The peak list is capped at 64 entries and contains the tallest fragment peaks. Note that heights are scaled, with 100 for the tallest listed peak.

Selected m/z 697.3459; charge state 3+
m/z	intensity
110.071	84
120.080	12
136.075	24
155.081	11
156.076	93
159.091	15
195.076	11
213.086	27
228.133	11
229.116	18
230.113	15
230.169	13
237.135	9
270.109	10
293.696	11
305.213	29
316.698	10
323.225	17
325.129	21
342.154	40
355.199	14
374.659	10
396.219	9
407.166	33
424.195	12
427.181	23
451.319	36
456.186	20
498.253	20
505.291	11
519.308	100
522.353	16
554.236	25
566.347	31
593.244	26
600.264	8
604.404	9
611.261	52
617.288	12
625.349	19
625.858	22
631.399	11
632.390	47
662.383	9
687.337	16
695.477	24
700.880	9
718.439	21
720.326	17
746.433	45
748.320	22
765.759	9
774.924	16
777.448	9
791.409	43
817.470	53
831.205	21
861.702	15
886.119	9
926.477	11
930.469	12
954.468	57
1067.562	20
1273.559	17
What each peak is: 156.076 [y1] | 342.154 [y2] | 554.236 [y4] | 611.261 [y5] | 748.320 [y6] | 374.659 [y6++] | 424.195 [y7++] | 1273.559 [y11] | 519.308 [b2] | 632.390 [b3] | 746.433 [b4] | 817.470 [b5] | 593.244 [y5-H2O] | 604.404 [a3] | 718.439 [a4] | 155.081 [int GP] | 213.086 [int PD] | 228.133 [int IN] | 229.116 [int DI] | 237.135 [int VH] | 270.109 [int GPD] | 396.219 [int INAP] | 407.166 [int HGPD] | 427.181 [int PDVD] | 456.186 [int GPDW] | 110.071 [immonium H] | 159.091 [immonium W] | 305.213 [tag ion]
Shortlist:
1. [TMTpro]-VDINAPDVDVHGPDWH | confident, 99%
Modified residues: a TMTpro tag on the N-terminus
Calculated monoisotopic mass: 2089.0190 Da
Error: -1.5 ppm
Matched intensity: 58%
Bond coverage: 10 of 15
Protein: Neuroblast differentiation-associated protein AHNAK (AHNAK, Q09666)
Observed mass: 2089.016 Da
Peptide ends: one end was not made by the enzyme
Order not shown by the fragments: V1-D2, P6-D9, P13-D14

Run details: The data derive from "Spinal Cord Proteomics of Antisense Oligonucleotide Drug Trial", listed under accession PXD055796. Origin (species): Homo sapiens. Experimental condition: run type: fraction series; material: spinal cord tissue; extract: high-pH reversed-phase peptide fraction; fraction: 54. Protease used: trypsin. Precursors were fragmented using HCD; instrument: Orbitrap Astral.